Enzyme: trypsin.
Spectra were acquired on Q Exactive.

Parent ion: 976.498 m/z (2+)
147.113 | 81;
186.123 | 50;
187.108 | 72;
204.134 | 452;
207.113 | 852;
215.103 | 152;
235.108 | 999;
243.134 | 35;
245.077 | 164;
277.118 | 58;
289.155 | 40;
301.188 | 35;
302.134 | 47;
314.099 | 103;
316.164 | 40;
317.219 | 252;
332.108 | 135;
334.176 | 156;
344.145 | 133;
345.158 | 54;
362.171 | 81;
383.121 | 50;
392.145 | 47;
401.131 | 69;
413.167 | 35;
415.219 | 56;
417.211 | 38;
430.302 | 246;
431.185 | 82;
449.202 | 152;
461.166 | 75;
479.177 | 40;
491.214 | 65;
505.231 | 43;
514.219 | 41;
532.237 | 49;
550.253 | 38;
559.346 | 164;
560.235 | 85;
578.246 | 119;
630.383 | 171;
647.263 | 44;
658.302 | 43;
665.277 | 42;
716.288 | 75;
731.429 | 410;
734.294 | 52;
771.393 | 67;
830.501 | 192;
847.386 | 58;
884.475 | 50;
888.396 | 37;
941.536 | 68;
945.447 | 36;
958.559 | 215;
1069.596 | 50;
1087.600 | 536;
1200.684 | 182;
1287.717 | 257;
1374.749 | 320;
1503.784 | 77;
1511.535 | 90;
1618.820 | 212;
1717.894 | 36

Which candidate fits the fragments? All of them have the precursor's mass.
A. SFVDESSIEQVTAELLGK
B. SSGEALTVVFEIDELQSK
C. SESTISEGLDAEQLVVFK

A
b and y ions matched: 21 for A, 1 for B and 1 for C.

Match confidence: 99%
Assignments: y1 = 147.113, y2 = 204.134, y3 = 317.219, y4 = 430.302, y5 = 559.346, y6 = 630.383, y7 = 731.429, y8 = 830.501, y9 = 958.559, y10 = 1087.600, y11 = 1200.684, y12 = 1287.717, y13 = 1374.749, y14 = 1503.784, y15 = 1618.820, y16 = 1717.894, b2 = 235.108, b3 = 334.176, b4 = 449.202, b5 = 578.246, b6 = 665.277, y2-H2O = 186.123, y2-NH3 = 187.108, y9-NH3 = 941.536, y10-H2O = 1069.596, b3-H2O = 316.164, b5-H2O = 560.235, b6-H2O = 647.263, b7-H2O = 734.294, b8-H2O = 847.386, a2 = 207.113, a5 = 550.253, int. VD = 215.103, int. IE = 243.134, int. DE = 245.077, int. TAE = 302.134, int. DES-H2O = 314.099, int. DES = 332.108, int. VDE = 344.145, int. FVD = 362.171, int. TAEL = 415.219, int. FVDE = 491.214